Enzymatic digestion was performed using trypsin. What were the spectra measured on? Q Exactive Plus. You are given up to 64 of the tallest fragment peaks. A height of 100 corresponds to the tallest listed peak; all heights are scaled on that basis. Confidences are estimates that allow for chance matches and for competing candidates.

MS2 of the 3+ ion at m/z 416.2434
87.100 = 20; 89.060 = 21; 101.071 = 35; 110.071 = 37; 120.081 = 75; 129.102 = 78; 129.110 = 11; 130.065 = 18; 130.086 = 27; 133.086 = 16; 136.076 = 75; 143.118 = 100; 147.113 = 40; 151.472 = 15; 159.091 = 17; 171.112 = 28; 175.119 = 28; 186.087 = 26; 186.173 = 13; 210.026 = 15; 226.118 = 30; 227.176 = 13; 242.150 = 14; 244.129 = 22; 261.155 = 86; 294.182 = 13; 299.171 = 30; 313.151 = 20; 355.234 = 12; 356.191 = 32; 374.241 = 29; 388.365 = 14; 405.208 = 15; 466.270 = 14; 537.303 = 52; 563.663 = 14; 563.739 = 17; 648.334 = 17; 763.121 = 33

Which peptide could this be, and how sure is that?
AVQGLLQYINK, high, 99%

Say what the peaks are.
101.071 (imm(Q)), 129.102 (y1-H2O), 130.086 (y1-NH3), 136.076 (imm(Y)), 143.118 (a2), 147.113 (y1), 171.112 (b2), 186.087 (internal QG), 227.176 (internal LL), 242.150 (internal LQ), 244.129 (y2-NH3), 261.155 (y2), 299.171 (b3), 355.234 (internal LLQ), 356.191 (b4), 374.241 (y3), 466.270 (y8-NH3++), 537.303 (y4), 648.334 (y5-NH3)

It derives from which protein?
IZUMO family member 4 (IZUMO4, A0AC11CFB1), residues 165 to 175; it is shared, with other genes numbering 1.

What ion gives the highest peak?
The peak at m/z 143.118 is a2: the first 2 residues (AV), charge 1+, minus CO.

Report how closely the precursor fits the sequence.
Taking 416.2433 as the calculated m/z, the error equals +0.2 ppm.